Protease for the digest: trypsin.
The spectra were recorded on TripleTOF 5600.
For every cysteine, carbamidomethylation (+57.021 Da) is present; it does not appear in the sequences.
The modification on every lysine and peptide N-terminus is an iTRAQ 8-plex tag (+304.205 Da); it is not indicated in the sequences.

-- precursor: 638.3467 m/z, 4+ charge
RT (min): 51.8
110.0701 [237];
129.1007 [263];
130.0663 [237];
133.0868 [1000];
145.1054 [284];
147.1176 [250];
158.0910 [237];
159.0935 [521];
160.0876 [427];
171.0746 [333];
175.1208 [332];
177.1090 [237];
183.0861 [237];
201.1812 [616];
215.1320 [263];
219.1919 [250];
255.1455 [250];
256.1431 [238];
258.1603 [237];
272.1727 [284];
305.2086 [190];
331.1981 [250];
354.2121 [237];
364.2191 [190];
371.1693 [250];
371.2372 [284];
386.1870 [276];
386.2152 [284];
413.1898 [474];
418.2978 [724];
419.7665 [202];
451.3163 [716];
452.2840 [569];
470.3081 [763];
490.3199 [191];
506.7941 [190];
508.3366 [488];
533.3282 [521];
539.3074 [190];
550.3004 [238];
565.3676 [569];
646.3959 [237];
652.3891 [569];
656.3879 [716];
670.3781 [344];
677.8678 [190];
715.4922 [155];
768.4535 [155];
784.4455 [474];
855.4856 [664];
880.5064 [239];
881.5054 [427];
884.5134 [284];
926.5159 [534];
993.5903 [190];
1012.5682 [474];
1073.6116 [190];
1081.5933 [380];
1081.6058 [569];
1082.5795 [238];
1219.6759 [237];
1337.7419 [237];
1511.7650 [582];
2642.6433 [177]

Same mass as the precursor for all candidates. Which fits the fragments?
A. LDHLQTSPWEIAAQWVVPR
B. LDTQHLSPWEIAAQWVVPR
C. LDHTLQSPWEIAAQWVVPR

Final answer: C, LDHTLQSPWEIAAQWVVPR.

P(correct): 0.99
Assigned peaks: 110.0701 immonium H; 158.0910 y1-NH3+; 159.0935 immonium W; 175.1208 y1+; 255.1455 y2-NH3+; 272.1727 y2+; 354.2121 y3-NH3+; 371.1693 int. SPW; 371.2372 y3+; 386.2152 b4++; 418.2978 b1+; 470.3081 y4+; 506.7941 b6++; 533.3282 b2+; 550.3004 b7++; 656.3879 y5+; 670.3781 b3+; 677.8678 y11++; 784.4455 y6+; 855.4856 y7+; 884.5134 b5+; 926.5159 y8+; 1012.5682 b6+; 1081.5933 b7-H2O+; 1082.5795 b7-NH3+; 1511.7650 b10+